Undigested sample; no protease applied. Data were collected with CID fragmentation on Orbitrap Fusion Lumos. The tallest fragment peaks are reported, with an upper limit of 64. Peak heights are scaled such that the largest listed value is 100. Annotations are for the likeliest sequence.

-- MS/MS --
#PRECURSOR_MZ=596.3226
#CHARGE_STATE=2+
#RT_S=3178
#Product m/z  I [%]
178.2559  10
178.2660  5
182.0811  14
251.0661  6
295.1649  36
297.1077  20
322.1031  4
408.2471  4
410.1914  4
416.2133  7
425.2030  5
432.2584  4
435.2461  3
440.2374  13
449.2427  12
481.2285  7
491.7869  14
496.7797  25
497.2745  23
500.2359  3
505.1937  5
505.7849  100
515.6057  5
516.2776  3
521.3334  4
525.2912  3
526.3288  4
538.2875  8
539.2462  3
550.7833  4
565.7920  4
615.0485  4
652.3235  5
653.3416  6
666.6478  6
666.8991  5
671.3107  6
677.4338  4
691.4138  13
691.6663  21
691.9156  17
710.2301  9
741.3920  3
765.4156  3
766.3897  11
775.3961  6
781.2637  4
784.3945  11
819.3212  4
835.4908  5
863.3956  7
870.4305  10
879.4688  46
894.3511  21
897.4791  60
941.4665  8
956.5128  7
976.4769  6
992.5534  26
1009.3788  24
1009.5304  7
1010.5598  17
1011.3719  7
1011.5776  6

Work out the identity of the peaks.
182.0811 y1 | 295.1649 y2 | 408.2471 y3 | 521.3334 y4 | 677.4338 y5 | 671.3107 b5 | 784.3945 b6 | 897.4791 b7 | 449.2427 b7^2+ | 1010.5598 b8 | 505.7849 b8^2+ | 766.3897 b6-H2O | 879.4688 b7-H2O | 440.2374 b7-H2O^2+ | 992.5534 b8-H2O | 496.7797 b8-H2O^2+ | 497.2745 b8-NH3^2+

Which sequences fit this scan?
EEQQRLLLY
Probability: 99%
Not ruled out: none close